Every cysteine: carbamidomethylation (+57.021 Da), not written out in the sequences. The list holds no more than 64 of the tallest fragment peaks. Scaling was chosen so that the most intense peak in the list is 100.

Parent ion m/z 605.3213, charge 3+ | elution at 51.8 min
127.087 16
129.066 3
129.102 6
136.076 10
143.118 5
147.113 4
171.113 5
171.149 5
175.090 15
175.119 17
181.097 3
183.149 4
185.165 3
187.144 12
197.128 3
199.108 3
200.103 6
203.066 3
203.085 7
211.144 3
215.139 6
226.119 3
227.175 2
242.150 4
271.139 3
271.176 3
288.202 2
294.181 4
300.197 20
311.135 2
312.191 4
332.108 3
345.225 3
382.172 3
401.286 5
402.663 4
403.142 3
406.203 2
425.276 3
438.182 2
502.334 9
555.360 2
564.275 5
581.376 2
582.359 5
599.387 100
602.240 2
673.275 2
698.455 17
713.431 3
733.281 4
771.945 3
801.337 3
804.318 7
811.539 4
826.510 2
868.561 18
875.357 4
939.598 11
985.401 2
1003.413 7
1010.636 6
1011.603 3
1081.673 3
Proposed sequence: AMSDEAQAAAGLVPTLLR (very strong)
Elemental formula: C77H132N22O26S
Precursor mass error: +0.9 ppm
Backbone bonds with an ion: 12 of 17
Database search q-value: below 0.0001
Protein: Cystathionine gamma-synthase (O-succinylhomoserin (Thiol)-lyase) (metB, B6EMM7)
Assignments: y1 175.12 | y2 288.20 | y3 401.29 | y4 502.33 | y5 599.39 | y5²⁺ 300.20 | y6 698.46 | y7 811.54 | y8 868.56 | y9 939.60 | y10 1010.64 | y11 1081.67 | b2 203.09 | b7 733.28 | b8 804.32 | b9 875.36 | b11 1003.41 | y2-NH3 271.18 | y5-H2O 581.38 | y5-NH3 582.36 | b11-H2O 985.40 | a2 175.09 | int. AG 129.07 | int. GL-CO 143.12 | int. GL 171.11 | int. PT-H2O 181.10 | int. TL-CO 187.14 | int. VP 197.13 | int. PT 199.11 | int. AQ 200.10 | int. SD 203.07 | int. TL 215.14 | int. LL 227.18 | int. AGL 242.15 | int. AQA 271.14 | int. PTL-H2O 294.18 | int. PTL 312.19 | int. SDE 332.11 | int. SDEA 403.14 | int. PTLL 425.28

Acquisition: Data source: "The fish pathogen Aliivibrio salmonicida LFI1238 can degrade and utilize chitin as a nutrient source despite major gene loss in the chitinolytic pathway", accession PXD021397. The analysed material came from Aliivibrio salmonicida LFI1238. Sample conditions: strain: LFI1238; medium: minimal medium with 1% beta-chitin as sole carbon source; time: mid-exponential phase. The protein sample was treated with trypsin for digestion. These are HCD spectra acquired on Q Exactive.